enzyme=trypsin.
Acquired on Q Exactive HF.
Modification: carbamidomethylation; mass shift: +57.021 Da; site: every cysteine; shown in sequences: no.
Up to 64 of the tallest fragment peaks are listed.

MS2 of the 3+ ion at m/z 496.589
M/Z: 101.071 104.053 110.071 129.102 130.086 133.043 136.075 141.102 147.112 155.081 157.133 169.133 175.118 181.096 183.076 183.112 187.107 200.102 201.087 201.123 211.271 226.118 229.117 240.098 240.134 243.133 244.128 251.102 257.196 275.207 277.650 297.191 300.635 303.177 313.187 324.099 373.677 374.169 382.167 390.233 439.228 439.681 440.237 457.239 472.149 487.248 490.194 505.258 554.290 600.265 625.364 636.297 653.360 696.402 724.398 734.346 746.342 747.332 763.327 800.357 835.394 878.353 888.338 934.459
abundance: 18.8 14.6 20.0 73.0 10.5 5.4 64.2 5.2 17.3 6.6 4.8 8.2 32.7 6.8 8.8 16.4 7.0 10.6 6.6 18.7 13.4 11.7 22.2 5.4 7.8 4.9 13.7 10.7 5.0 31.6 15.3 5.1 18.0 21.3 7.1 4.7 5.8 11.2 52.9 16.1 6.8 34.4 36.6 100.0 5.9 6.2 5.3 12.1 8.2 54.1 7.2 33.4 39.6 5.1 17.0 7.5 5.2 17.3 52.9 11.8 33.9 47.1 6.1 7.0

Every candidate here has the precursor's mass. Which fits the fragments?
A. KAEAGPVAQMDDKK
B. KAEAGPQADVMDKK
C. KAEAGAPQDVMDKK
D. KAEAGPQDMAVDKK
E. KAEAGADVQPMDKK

A

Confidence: firm
Peak assignments:
147.112 → y(1)
275.207 → y(2)
390.233 → y(3)
505.258 → y(4)
636.297 → y(5)
835.394 → y(7)
934.459 → y(8)
457.239 → b(5)
554.290 → b(6)
277.650 → b(6)²⁺
653.360 → b(7)
724.398 → b(8)
129.102 → y(1)-H2O
130.086 → y(1)-NH3
257.196 → y(2)-H2O
187.107 → y(3)-NH3²⁺
487.248 → y(4)-H2O
244.128 → y(4)-H2O²⁺
746.342 → y(6)-H2O
747.332 → y(6)-NH3
373.677 → y(6)-H2O²⁺
374.169 → y(6)-NH3²⁺
183.112 → b(2)-NH3
439.228 → b(5)-H2O
625.364 → a(7)
696.402 → a(8)
226.118 → int. AGP
490.194 → int. MDDK
101.071 → Imm-Q
104.053 → Imm-M